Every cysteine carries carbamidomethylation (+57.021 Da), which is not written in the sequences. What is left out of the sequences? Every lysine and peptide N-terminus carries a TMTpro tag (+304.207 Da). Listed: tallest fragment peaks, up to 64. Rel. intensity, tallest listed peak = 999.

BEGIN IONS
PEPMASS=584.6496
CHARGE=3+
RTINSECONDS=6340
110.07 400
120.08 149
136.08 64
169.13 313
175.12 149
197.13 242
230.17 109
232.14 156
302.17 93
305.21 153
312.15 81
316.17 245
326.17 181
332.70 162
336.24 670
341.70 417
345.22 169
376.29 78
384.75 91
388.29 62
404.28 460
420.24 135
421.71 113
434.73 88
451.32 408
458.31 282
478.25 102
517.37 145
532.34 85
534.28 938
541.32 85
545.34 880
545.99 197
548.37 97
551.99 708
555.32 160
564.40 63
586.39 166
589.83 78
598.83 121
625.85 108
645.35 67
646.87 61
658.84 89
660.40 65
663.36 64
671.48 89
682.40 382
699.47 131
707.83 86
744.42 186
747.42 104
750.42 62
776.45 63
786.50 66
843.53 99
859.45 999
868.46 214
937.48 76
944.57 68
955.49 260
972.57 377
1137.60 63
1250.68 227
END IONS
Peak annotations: 110.07 is immonium H, 175.12 is y1, 232.14 is y2, 305.21 is cleaved tag, 332.70 is y6-18^2, 341.70 is y6^2, 345.22 is y3, 376.29 is a1, 404.28 is b1, 434.73 is y8^2, 458.31 is y4, 478.25 is y9^2, 517.37 is b2, 545.34 is y5, 551.99 is p-98^3, 555.32 is b8-98^2, 586.39 is b3-98, 598.83 is b9-98^2, 625.85 is y12-98^2, 682.40 is y6, 699.47 is b4-98, 786.50 is b5-98, 843.53 is b6-98, 868.46 is y8, 937.48 is y9-18, 955.49 is y9, 972.57 is b7-98, 1137.60 is y11-98, 1250.68 is y12-98
Best candidate: VIS[Phospho]LSGEHSIIGR (almost certain)
PTMs: phosphorylation on S3 | Chemical formula: C67[13C]7H128N19[15N]2O25P | Calculated mass: 1750.9303 Da | Mass error: -1.9 ppm | Intensity explained: 51% | Protein: Superoxide dismutase [Cu-Zn] (Sod1, P08228) | Location: 104-116 | Protein's organism: Mus musculus | Measured neutral mass: 1750.927 Da | Order not shown by the fragments: S3-L4, G6-E7

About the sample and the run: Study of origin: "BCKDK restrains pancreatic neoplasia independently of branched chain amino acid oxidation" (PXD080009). Sample origin: Mus musculus. The sample: material: pancreas tissue; extract: phosphopeptide enrichment (Fe-NTA). Enzyme: trypsin. MS2 spectra: HCD, acquired on Orbitrap Fusion Lumos.